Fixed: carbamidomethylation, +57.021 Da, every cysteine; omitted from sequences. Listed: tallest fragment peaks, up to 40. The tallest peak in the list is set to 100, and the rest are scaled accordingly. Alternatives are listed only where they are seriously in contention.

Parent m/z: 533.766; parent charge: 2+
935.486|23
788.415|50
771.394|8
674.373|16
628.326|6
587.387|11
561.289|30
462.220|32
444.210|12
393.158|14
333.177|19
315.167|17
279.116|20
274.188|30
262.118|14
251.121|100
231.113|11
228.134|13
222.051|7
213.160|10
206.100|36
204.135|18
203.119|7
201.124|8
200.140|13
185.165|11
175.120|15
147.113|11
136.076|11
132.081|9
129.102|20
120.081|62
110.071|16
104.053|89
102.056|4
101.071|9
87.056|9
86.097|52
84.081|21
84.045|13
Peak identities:
* 147.113 = y1 +K
* 204.135 = y2 +G
* 333.177 = y3 +E
* 462.220 = y4 +E
* 561.289 = y5 +V
* 674.373 = y6 +L
* 788.415 = y7 +N
* 935.486 = y8 +F
* 279.116 = b2 +MF
* 393.158 = b3 +N
* 129.102 = y1-H2O
* 315.167 = y3-H2O
* 444.210 = y4-H2O
* 771.394 = y7-NH3
* 251.121 = a2
* 185.165 = internal LV-CO
* 200.140 = internal NL-CO
* 213.160 = internal LV
* 228.134 = internal NL
* 262.118 = internal FN
* 84.045 = immonium E-H2O
* 84.081 = immonium K-NH3
* 86.097 = immonium L/I
* 87.056 = immonium N
* 102.056 = immonium E
* 104.053 = immonium M
* 120.081 = immonium F
Top candidate: MFNLVEEGK (confident)
PTMs: none
Molecular formula: C47H75N11O15S
Theoretical neutral mass: 1065.5165 Da
Matched intensity: 80%
Bonds covered: 8 of 8
Protein match: Exportin-1 (XPO1, O14980)
Residues: 949-957
Species: Homo sapiens
Measured neutral mass: 1065.517 Da

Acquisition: The sample was taken from Homo sapiens. EGFR immunoprecipitation from cell lysates, digestion, LC-MS/MS on a Q Exactive for phosphorylation, ubiquitination and interactor analysis. Experimental condition: material: cells; genotype: wild type EGFR; treatment: EGF; extract: EGFR immunoprecipitate; method: AP-MS, Q Exactive. The peptide ions were fragmented by HCD.